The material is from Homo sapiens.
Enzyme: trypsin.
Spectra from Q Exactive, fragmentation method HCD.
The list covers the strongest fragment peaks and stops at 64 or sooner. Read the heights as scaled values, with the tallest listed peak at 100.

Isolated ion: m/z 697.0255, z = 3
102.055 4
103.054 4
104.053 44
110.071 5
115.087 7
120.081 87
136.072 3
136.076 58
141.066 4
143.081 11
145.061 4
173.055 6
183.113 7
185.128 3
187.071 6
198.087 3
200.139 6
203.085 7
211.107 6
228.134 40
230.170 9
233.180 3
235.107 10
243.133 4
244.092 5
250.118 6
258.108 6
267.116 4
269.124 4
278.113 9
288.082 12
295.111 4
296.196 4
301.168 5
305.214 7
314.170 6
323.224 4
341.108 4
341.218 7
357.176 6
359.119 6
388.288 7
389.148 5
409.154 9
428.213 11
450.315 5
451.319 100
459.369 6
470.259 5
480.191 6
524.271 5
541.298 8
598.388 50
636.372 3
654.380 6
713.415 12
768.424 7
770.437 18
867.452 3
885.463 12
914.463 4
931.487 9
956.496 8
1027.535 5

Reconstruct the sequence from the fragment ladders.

In neutral form, the 3+ precursor at m/z 697.0255 has a mass of 2088.055 Da.

Starting from water plus a proton (19.018), the y series reads from the C-terminus:
y1 451.319: +432.301 = K(+304.21)
y2 598.388: +147.069 = F
y3 713.415: +115.027 = D
y4 770.437: +57.022 = G
y5 885.463: +115.026 = D
y6 956.496: +71.033 = A
y7 1027.535: +71.039 = A
From the final y ion to the full peptide (MH+): 1061.53 = a gap that this step does not resolve

b series read N-terminus first; origin at a proton (1.007):
b2 228.134: +227.127 = possibly A + R, or L/I + N, or Q + V
b3 341.218: +113.084 = L/I
b4 470.259: +129.041 = E
b5 541.298: +71.039 = A
b6 654.380: +113.082 = L/I
b7 768.424: +114.044 = N
b8 931.487: +163.063 = Y

Across the two ladders, b 931.487 to the complement of y 1027.535: 131.05 = M

Reading, N- to C-terminus: {227.127}LEALNYMAADGDFK[TMTpro] (unresolved stretches are given as masses). Mass does not tell L from I, so L stands for either.

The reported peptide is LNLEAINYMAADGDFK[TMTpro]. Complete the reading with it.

The gap of 227.127 is LN, calculated 227.127.
The peptide's calculated mass is 2088.052 Da.

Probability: 99%
Assignments:
y1: 451.319
y2: 598.388
y3: 713.415
y4: 770.437
y5: 885.463
y6: 956.496
y7: 1027.535
b2: 228.134
b3: 341.218
b4: 470.259
b5: 541.298
b6: 654.380
b7: 768.424
b8: 931.487
y5-H2O: 867.452
b2-NH3: 211.107
b5-NH3: 524.271
b6-H2O: 636.372
b8-NH3: 914.463
a2: 200.139
int(AA-CO): 115.087
int(AA): 143.081
int(DG-CO): 145.061
int(DG): 173.055
int(AI): 185.128
int(AD): 187.071
int(MA): 203.085
int(LE): 243.133
int(ADG): 244.092
int(NY-CO): 250.118
int(AAD): 258.108
int(YM-CO): 267.116
int(NY): 278.113
int(DGD): 288.082
int(YM): 295.111
int(LEA): 314.170
int(NLE): 357.176
int(ADGD): 359.119
int(MAAD): 389.148
int(NYM): 409.154
int(NLEA): 428.213
int(NYMA): 480.191
imm. E: 102.055
imm. M: 104.053
imm. F: 120.081
imm. Y: 136.076
tag ion: 305.214